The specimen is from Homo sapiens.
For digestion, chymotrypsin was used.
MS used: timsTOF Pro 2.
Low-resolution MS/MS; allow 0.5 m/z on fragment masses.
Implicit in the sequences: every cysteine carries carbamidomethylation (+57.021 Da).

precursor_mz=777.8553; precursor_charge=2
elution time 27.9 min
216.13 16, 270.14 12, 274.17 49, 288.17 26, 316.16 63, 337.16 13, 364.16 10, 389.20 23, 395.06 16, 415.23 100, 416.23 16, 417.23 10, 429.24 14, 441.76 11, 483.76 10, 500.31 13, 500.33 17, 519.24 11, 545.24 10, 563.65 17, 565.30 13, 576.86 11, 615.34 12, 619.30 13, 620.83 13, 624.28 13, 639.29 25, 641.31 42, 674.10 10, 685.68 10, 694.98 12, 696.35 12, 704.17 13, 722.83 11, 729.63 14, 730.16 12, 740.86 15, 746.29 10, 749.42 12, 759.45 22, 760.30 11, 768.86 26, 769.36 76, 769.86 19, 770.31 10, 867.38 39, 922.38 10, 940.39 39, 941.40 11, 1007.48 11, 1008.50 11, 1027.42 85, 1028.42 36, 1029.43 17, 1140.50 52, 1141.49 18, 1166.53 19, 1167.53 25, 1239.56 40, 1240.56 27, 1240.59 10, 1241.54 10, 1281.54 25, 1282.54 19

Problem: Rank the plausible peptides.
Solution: WEVISDEHGIDPTG (99%)

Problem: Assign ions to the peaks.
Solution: 274.17 -> y3, 288.17 -> a2, 316.16 -> b2, 389.20 -> y4, 415.23 -> b3, 416.23 -> b3 M+1, 500.33 -> a4, 615.34 -> b5, 641.31 -> b11^2, 696.35 -> y7, 768.86 -> precursor-H2O^2, 922.38 -> y9-H2O, 940.39 -> y9, 941.40 -> y9 M+1, 1027.42 -> y10, 1028.42 -> y10 M+1, 1140.50 -> y11, 1141.49 -> y11 M+1, 1166.53 -> b10, 1239.56 -> y12, 1240.56 -> y12 M+1, 1281.54 -> b11, 1282.54 -> b11 M+1